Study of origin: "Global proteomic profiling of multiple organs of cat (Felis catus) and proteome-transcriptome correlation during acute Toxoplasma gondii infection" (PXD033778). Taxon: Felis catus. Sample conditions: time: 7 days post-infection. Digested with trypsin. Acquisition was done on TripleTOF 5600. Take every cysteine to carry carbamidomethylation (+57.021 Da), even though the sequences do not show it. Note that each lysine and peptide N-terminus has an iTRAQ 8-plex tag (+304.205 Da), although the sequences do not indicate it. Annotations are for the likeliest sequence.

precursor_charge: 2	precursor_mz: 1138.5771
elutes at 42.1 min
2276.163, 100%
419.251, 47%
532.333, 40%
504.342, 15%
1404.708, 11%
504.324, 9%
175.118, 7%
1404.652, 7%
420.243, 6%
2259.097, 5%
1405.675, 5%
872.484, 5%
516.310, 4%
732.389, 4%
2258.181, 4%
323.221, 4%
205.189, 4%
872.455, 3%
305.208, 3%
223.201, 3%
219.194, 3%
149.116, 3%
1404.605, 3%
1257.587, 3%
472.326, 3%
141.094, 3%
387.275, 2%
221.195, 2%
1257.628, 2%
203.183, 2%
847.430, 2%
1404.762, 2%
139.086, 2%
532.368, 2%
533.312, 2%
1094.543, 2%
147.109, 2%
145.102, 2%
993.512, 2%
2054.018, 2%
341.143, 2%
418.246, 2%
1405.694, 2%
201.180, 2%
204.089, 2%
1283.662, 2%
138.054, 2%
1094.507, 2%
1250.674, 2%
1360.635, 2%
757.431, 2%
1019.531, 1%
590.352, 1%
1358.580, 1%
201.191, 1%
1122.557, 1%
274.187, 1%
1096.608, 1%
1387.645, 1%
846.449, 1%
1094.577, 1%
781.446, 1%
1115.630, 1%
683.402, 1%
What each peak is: 419.251: b(1) | 532.333: b(2) | 504.342: a(2) | 175.118: y(1) | 1404.652: y(11) | 872.484: b(5) | 516.310: y(4) | 732.389: y(6) | 387.275: y(3) | 1257.628: y(10) | 1094.543: y(9) | 993.512: y(8) | 341.143: internal PQD | 1283.662: b(8) | 1019.531: b(6) | 274.187: y(2) | 1387.645: y(11)-NH3
Plausible peptides: {"NIPQDFYTFNSEEIVR": 0.99}
Monoisotopic mass: 2275.1428 Da
Precursor mass error: -1.4 ppm
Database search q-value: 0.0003
Source protein: Ectonucleotide pyrophosphatase/phosphodiesterase family member 3 (ENPP3, A0ABI7XG65)
Residues: 409-424
Precursor neutral mass: 2275.140 Da
Order not fixed by the main ion series: P3-D5, F9-N10, S11-E12